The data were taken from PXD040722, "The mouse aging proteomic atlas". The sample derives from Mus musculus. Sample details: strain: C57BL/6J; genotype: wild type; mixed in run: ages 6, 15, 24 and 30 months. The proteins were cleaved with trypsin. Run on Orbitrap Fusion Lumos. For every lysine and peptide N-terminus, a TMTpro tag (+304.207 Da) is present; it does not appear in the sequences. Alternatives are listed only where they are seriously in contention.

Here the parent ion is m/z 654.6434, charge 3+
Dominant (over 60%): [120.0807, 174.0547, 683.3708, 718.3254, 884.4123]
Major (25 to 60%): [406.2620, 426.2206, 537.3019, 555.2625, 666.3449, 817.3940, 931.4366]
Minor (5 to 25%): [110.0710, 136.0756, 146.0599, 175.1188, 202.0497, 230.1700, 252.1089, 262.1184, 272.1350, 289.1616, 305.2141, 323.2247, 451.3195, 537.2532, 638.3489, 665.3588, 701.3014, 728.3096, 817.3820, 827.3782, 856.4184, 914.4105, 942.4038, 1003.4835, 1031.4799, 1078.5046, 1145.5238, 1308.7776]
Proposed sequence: TMEW[+31.9898]FNVYEHNR (0.90)
Modified residues: dioxidation on W4
Monoisotopic mass: 1960.9062 Da
Share of listed intensity explained: 74%
Cleavages seen: 11 of 11
Precursor neutral mass: 1960.908 Da
Peak labels:
  110.0710 immonium H
  120.0807 immonium F
  136.0756 immonium Y
  175.1188 y_1+
  252.1089 int(HN)
  262.1184 int(FN)
  272.1350 y_2-NH3+
  289.1616 y_2+
  305.2141 cleaved tag
  406.2620 b_1+
  426.2206 y_3+
  537.2532 y_4-H2O+
  537.3019 b_2+
  555.2625 y_4+
  638.3489 a_3+
  666.3449 b_3+
  701.3014 y_5-NH3+
  718.3254 y_5+
  817.3940 y_6+
  856.4184 a_4+
  884.4123 b_4+
  914.4105 y_7-NH3+
  931.4366 y_7+
  1003.4835 a_5+
  1031.4799 b_5+
  1078.5046 y_8+
  1145.5238 b_6+